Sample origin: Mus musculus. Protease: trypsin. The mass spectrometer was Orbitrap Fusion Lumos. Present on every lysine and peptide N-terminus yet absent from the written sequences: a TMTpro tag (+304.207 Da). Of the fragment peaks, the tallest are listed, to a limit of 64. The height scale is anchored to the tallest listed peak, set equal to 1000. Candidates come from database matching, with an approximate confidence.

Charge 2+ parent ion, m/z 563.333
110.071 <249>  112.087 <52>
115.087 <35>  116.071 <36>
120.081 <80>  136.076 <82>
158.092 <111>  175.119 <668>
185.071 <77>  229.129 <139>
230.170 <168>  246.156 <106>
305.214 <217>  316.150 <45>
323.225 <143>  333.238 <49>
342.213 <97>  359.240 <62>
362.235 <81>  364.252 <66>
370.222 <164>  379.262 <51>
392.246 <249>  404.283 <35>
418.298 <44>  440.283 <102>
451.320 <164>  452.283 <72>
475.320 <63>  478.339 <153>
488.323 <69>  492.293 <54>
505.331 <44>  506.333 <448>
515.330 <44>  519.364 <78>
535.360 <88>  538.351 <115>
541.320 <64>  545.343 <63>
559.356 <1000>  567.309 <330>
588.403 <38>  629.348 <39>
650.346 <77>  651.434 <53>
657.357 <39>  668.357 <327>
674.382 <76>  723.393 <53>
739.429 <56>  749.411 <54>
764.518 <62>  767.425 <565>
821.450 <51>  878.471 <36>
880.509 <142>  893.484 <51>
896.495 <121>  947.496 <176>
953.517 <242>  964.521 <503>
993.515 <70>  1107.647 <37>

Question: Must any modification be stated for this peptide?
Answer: Modifications to report: none.

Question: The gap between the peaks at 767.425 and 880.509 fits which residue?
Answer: The gap comes to 113.084. The residue that fits is leucine or isoleucine (L/I), residue mass 113.084.

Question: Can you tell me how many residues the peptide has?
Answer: A total of 7 residues.

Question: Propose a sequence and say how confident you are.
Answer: FDTVIAR
Est. probability: 99%

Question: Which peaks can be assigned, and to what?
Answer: {"immonium R-NH3": 112.087, "immonium F": 120.081, "y1-NH3+": 158.092, "y1+": 175.119, "y2-NH3+": 229.129, "y2+": 246.156, "whole tag": 305.214, "internal DTV": 316.150, "y3-NH3+": 342.213, "y3+": 359.240, "b1+": 452.283, "y5+": 559.356, "b2+": 567.309, "b3-H2O+": 650.346, "y6-NH3+": 657.357, "b3+": 668.357, "y6+": 674.382, "a4+": 739.429, "b4-H2O+": 749.411, "b4+": 767.425, "b5+": 880.509}

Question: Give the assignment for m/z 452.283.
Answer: The signal at m/z 452.283 is annotated b1+: the first residue (F), charge 1+.

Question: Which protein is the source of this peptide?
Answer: Isoform 2 of Myomegalin (Pde4dip, Q80YT7-2), residues 64 to 70; number of other genes with the same peptide: 1.